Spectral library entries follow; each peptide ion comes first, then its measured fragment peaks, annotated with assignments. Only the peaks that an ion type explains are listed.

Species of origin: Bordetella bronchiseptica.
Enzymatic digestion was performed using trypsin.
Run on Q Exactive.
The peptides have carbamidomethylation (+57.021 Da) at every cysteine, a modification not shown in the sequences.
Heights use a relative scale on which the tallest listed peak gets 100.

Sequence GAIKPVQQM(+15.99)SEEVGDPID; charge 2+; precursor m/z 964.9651
344.181, 100 <y3+>
1585.748, 18 <b15+>
247.129, 14 <y2+>
270.108, 12 <internal-GDP>
1521.758, 11 <b15-CH4SO+>
326.170, 10 <y3-H2O+>
325.185, 9 <internal-PVQ>
459.208, 7 <y4+>
566.362, 7 <b6+>
969.510, 7 <b9+>
453.246, 7 <internal-PVQQ>
383.191, 7 <internal-GDPI>
1414.707, 6 <b13+ isotope>
694.422, 6 <b7+>
1413.696, 6 <b13+>
822.480, 6 <b8+>
1315.631, 6 <b12+ isotope>
346.123, 5 <internal-SEE>
1314.630, 5 <b12+>
325.223, 5 <internal-KPV>
1349.697, 4 <b13-CH4SO+>
242.150, 4 <b3+>
101.071, 4 <a2+>
272.123, 4 <internal-VGD>
905.512, 4 <b9-CH4SO+>
370.244, 3 <b4+>
1186.581, 3 <b11+ isotope>
1185.588, 3 <b11+>
600.278, 3 <internal-PVQQM(+15.99)>
615.294, 3 <y6+>
516.226, 3 <y5+>
Posterior probability: 0.99